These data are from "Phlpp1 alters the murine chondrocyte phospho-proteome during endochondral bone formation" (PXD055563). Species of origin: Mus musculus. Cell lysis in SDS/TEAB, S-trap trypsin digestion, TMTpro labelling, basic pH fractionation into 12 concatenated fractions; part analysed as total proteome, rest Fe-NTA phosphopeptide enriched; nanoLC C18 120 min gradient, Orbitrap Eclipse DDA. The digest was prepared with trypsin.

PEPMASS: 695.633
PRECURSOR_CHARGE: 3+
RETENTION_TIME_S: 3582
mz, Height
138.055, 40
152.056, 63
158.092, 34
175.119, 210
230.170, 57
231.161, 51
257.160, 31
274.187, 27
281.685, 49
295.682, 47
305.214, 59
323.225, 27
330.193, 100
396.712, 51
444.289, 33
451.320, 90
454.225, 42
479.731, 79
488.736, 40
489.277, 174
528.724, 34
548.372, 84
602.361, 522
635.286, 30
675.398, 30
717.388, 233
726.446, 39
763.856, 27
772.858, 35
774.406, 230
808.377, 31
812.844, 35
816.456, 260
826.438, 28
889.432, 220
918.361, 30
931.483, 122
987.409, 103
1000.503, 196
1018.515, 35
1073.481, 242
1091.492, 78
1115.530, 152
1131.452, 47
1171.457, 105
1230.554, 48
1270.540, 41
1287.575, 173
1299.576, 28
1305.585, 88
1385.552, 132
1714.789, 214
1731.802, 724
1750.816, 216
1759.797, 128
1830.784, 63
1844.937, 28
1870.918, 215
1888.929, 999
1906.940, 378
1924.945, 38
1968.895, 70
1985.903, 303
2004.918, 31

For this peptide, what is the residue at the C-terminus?
It is arginine (R).

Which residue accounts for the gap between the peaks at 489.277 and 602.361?
Gap 113.084: leucine or isoleucine (L/I), residue mass 113.084.

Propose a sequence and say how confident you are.
(+304.21)-RES(+79.97)DDS(+79.97)DVDLGSAVR (high, 99%)

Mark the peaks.
y1 +R = 175.12; y2 +V = 274.19; y5 +GSA = 489.28; y6 +L = 602.36; y7 +D = 717.39; y8 +V = 816.46; y9 +D = 931.48; b1(2+) +(+304.21)-R = 231.16; b2(2+) +E = 295.68; b5 +S(+79.97)DD = 987.41; y1-NH3 = 158.09; y2-NH3 = 257.16; y10-H3PO4 = 1000.50; y11-H3PO4 = 1115.53; y12-H3PO4 = 1230.55; b3-H3PO4(2+) = 330.19; b4-H3PO4 = 774.41; b5-H3PO4 = 889.43; b6-H3PO4(2+) = 528.72; b7-H3PO4 = 1171.46; b9-H3PO4 = 1385.55; whole tag = 305.21